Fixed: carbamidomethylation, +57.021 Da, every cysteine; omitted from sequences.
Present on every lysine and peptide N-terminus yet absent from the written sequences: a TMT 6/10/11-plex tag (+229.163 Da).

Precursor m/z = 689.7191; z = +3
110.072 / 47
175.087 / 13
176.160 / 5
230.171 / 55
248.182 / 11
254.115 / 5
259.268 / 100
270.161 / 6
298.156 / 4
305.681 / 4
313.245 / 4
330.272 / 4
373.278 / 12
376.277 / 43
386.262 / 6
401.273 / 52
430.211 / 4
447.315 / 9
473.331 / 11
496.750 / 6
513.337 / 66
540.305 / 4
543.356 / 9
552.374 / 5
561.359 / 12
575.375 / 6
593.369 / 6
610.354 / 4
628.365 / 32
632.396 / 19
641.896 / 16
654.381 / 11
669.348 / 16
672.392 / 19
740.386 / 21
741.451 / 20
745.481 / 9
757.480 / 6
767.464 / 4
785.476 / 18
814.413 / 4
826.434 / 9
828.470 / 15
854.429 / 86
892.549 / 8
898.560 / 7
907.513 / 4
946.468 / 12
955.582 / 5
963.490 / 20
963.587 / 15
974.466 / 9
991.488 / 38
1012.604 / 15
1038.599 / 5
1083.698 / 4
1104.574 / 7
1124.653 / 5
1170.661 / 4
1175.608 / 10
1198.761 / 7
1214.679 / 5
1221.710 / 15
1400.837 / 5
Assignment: FYEANHIAFLANAK [99%]
Modified residues: only the fixed ones
Molecular formula: C92[13C]8H149N21[15N]2O24
Bonds covered: 12 of 13
Protein's organism: Bacillus subtilis
Precursor neutral mass: 2066.135 Da
Peak identities: 376.277 y1, 447.315 y2, 561.359 y3, 632.396 y4, 745.481 y5, 892.549 y6, 963.587 y7, 540.305 b2, 669.348 b3, 740.386 b4, 854.429 b5, 991.488 b6, 1104.574 b7, 1175.608 b8, 974.466 b6-NH3, 826.434 a5, 963.490 a6, 110.072 imm. H, 230.171 cleaved tag

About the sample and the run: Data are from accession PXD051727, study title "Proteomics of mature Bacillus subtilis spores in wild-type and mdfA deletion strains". Species of origin: Bacillus subtilis PY79. Sample conditions: strain: PY79; material: mature spores; extract: high pH reversed-phase peptide fraction; fraction: 7. Proteins were digested with trypsin. Instrument for these spectra: Orbitrap Fusion.